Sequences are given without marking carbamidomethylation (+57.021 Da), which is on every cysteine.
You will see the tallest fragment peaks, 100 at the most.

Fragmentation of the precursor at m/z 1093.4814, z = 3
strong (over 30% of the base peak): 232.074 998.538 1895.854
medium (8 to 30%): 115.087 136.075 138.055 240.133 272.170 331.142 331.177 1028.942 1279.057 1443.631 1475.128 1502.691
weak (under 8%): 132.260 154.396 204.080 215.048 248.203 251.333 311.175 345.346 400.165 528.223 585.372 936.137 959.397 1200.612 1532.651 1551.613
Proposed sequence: ACVSQLNGM(ox)VFCPHCGEDASEAQEVTIPR, probability 60% / none of these, probability 40%
Marked peaks:
a2	204.08
b2	232.07
y2	272.17
b3	331.14
b4-H2O	400.17
b5-H2O	528.22
y5	585.37
b9-H2O	959.40
y11	1200.61
y17	1895.85

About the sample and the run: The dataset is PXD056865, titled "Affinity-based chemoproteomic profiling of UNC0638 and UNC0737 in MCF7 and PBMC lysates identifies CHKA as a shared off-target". This one is from Homo sapiens. Experimental condition: strain: peripheral blood mononuclear cells; material: whole cell lysate; extract: affinity pull-down on immobilised UNC0965 (biotinylated UNC0638). Peptides were produced with trypsin as the protease. The mass spectrometer was Q Exactive. Multiply charged fragments may be listed at their singly charged m/z, since the data were charge-deconvoluted.